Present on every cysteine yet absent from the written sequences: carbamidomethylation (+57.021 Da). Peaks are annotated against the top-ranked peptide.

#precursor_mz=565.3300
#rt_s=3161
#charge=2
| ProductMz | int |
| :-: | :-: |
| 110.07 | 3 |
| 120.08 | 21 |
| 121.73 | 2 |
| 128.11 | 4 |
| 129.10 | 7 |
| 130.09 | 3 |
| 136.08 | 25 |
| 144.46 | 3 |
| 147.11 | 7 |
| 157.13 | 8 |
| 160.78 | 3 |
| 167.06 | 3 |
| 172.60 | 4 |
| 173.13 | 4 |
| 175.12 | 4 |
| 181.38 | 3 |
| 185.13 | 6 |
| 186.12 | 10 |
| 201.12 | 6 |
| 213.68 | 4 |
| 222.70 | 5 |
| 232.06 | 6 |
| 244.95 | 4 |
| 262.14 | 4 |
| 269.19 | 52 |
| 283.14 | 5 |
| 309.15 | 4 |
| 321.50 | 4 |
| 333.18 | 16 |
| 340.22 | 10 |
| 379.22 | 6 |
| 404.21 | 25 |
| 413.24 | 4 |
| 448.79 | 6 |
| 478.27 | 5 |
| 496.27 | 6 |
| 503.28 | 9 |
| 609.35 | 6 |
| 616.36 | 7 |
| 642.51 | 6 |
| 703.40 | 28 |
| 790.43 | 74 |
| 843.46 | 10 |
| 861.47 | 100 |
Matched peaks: 147.11 [y1 +K], 333.18 [y3 +GE], 404.21 [y4 +A], 503.28 [y5 +V], 616.36 [y6 +L], 703.40 [y7 +S], 790.43 [y8 +S], 861.47 [y9 +A], 269.19 [b2 +[Acetyl]-LI], 340.22 [b3 +A], 129.10 [y1-H2O], 130.09 [y1-NH3], 843.46 [y9-H2O], 496.27 [b5-H2O], 609.35 [b6-H2O], 128.11 [a1], 157.13 [internal IA-CO], 173.13 [internal SL-CO], 185.13 [internal IA], 201.12 [internal SL]
Best match: [Acetyl]-LIASSLVAGEK (confidence 99%)
Matched intensity: 73%; Bonds covered: 8 of 10; Protein's organism: Homo sapiens; Residues whose order the peaks leave open: L1-I2, G9-E10

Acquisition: Sampled organism(s): Homo sapiens. Enzyme: trypsin. The method of fragmentation was HCD.